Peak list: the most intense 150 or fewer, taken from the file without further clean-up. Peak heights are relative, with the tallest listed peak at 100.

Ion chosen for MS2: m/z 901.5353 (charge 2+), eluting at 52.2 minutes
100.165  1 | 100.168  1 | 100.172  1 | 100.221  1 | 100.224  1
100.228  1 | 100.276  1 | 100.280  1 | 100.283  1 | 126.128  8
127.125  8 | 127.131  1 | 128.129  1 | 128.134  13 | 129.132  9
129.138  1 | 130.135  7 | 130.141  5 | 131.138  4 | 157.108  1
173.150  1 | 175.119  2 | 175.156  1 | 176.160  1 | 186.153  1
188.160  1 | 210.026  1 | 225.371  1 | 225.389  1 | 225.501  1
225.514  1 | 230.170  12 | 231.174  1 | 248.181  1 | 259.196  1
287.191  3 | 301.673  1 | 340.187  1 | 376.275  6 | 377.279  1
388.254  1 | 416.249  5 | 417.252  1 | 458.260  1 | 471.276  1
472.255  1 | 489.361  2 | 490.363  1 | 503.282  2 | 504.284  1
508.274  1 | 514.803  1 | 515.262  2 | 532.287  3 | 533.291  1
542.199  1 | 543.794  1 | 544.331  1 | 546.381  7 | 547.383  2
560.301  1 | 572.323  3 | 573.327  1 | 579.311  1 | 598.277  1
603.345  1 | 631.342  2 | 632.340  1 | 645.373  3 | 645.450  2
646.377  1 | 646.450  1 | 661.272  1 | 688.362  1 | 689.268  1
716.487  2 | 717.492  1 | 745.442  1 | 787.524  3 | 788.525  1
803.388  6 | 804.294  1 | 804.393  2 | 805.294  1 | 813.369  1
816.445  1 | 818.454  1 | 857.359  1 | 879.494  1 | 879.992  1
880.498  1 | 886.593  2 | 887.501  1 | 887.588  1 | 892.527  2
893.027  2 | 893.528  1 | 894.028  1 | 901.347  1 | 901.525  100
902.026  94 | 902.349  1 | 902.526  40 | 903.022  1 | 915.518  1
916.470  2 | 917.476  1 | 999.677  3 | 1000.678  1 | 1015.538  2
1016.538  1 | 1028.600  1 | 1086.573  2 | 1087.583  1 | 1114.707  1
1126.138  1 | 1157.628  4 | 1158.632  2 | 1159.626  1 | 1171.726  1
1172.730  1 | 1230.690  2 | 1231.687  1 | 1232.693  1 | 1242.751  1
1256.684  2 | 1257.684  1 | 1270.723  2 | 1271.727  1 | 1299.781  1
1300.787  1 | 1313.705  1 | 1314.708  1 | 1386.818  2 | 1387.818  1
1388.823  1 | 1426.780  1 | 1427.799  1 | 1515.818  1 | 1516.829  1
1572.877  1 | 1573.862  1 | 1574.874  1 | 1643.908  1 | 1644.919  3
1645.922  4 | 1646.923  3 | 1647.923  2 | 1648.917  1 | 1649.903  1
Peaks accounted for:
376.275,y1
489.361,y2
546.381,y3
645.450,y4
716.487,y5
787.524,y6
886.593,y7
999.677,y8
1114.707,y9
1171.726,y10
1242.751,y11
1299.781,y12
1386.818,y13
416.249,b1
503.282,b2
560.301,b3
631.342,b4
688.362,b5
803.388,b6
916.470,b7
1015.538,b8
1086.573,b9
1256.684,b11
1313.705,b12
1426.780,b13
388.254,a1
603.345,a4
892.527,prec-H2O++
230.170,cleaved tag
126.128,reporter
127.125,reporter
127.131,reporter
128.129,reporter
128.134,reporter
129.132,reporter
129.138,reporter
130.135,reporter
130.141,reporter
131.138,reporter
231.174,cleaved tag M+1
377.279,y1 M+1
417.252,b1 M+1
490.363,y2 M+1
504.284,b2 M+1
547.383,y3 M+1
632.340,b4 M+1
646.450,y4 M+1
717.492,y5 M+1
788.525,y6 M+1
804.393,b6 M+1
893.027,prec-H2O++ M+1
893.528,prec-H2O++ M+2
894.028,prec-H2O++ M+3
917.476,b7 M+1
1000.678,y8 M+1
1016.538,b8 M+1
1087.583,b9 M+1
1172.730,y10 M+1
1257.684,b11 M+1
1300.787,y12 M+1
1314.708,b12 M+1
1387.818,y13 M+1
1388.823,y13 M+2
Top candidate: [TMT6plex]-WSGAGDIVAAVGLK[TMT6plex]
Estimated probability: 0.99
Mass error: +3.2 ppm; Bond coverage: 13 of 13; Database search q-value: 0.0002; Residues the ladder does not order: none
Probable second peptide in the scan: [TMT6plex]-GPSTPFVLELPPYR [z=2] - y1 175.119, b3 471.276, y4 532.287, b4 572.323, y5 645.373, b6 816.445, y7 887.501, b7 915.518, b8 1028.600, y10 1230.690, b10 1270.723, y13 1515.818

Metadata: The sample analysed here came from Oceanidesulfovibrio marinus. Sample conditions: run type: fraction series; strain: CS1; material: cells. Proteolysis was carried out with trypsin. These are HCD spectra acquired on Q Exactive Plus.